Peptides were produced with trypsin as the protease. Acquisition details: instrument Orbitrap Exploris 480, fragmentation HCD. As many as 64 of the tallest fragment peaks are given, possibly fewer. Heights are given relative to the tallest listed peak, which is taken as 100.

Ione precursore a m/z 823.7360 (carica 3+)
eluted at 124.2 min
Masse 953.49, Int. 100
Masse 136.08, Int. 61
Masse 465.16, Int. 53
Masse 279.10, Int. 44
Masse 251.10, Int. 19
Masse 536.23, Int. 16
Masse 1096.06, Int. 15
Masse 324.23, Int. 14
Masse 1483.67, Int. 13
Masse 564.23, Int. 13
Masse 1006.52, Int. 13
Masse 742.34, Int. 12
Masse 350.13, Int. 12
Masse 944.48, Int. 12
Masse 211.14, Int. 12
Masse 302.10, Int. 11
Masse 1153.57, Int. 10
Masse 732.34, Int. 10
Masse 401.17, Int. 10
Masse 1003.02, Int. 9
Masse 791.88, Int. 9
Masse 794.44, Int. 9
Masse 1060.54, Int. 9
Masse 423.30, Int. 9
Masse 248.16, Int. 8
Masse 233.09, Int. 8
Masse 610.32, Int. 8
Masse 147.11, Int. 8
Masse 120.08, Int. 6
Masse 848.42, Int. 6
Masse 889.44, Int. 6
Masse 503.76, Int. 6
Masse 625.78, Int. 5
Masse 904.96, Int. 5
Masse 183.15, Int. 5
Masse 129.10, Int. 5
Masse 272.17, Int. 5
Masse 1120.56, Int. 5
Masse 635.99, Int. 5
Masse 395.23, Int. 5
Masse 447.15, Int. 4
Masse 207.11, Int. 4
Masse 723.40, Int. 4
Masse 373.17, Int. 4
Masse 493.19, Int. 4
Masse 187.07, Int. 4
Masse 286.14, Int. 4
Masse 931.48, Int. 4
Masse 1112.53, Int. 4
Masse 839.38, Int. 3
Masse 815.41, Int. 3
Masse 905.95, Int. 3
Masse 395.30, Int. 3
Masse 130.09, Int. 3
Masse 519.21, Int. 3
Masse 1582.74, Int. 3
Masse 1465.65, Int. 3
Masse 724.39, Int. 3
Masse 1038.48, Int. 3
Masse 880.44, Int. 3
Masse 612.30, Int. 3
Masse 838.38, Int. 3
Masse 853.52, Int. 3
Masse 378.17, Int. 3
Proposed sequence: YDADVPLIVPEVNPDAISQFTK, carrying a potassium ion in place of a proton (+37.956 Da) at an undetermined site
Posterior probability: 90%
Could also be: none in contention
Neutral mass: 2468.186 Da
Assignments:
Masse 953.49, Int. 100 [y17²⁺]
Masse 136.08, Int. 61 [immonium Y]
Masse 465.16, Int. 53 [b4]
Masse 279.10, Int. 44 [b2]
Masse 251.10, Int. 19 [a2]
Masse 536.23, Int. 16 [a5]
Masse 1096.06, Int. 15 [y20²⁺]
Masse 324.23, Int. 14 [int PLI]
Masse 1483.67, Int. 13 [y13]
Masse 564.23, Int. 13 [b5]
Masse 1006.52, Int. 13 [y9]
Masse 742.34, Int. 12 [y13²⁺]
Masse 350.13, Int. 12 [b3]
Masse 944.48, Int. 12 [y17-H2O²⁺]
Masse 211.14, Int. 12 [int PL]
Masse 302.10, Int. 11 [int DAD]
Masse 1153.57, Int. 10 [y21²⁺]
Masse 732.34, Int. 10 [?]
Masse 401.17, Int. 10 [int DADV]
Masse 1003.02, Int. 9 [y18²⁺]
Masse 791.88, Int. 9 [y14²⁺]
Masse 794.44, Int. 9 [y7]
Masse 1060.54, Int. 9 [y19²⁺]
Masse 423.30, Int. 9 [int VPLI]
Masse 248.16, Int. 8 [y2]
Masse 233.09, Int. 8 [?]
Masse 610.32, Int. 8 [y5]
Masse 147.11, Int. 8 [y1]
Masse 120.08, Int. 6 [immonium F]
Masse 848.42, Int. 6 [y15²⁺]
Masse 889.44, Int. 6 [?]
Masse 503.76, Int. 6 [y9²⁺]
Masse 625.78, Int. 5 [?]
Masse 904.96, Int. 5 [y16²⁺]
Masse 183.15, Int. 5 [int PL-CO]
Masse 129.10, Int. 5 [y1-H2O]
Masse 272.17, Int. 5 [?]
Masse 1120.56, Int. 5 [y10]
Masse 635.99, Int. 5 [?]
Masse 395.23, Int. 5 [y3]
Masse 447.15, Int. 4 [b4-H2O]
Masse 207.11, Int. 4 [?]
Masse 723.40, Int. 4 [y6]
Masse 373.17, Int. 4 [?]
Masse 493.19, Int. 4 [?]
Masse 187.07, Int. 4 [int DA]
Masse 286.14, Int. 4 [int ADV]
Masse 931.48, Int. 4 [?]
Masse 1112.53, Int. 4 [?]
Masse 839.38, Int. 3 [?]
Masse 815.41, Int. 3 [?]
Masse 905.95, Int. 3 [?]
Masse 395.30, Int. 3 [?]
Masse 130.09, Int. 3 [y1-NH3]
Masse 519.21, Int. 3 [?]
Masse 1582.74, Int. 3 [y14]
Masse 1465.65, Int. 3 [?]
Masse 724.39, Int. 3 [?]
Masse 1038.48, Int. 3 [?]
Masse 880.44, Int. 3 [?]
Masse 612.30, Int. 3 [int PDAISQ]
Masse 838.38, Int. 3 [?]
Masse 853.52, Int. 3 [?]
Masse 378.17, Int. 3 [?]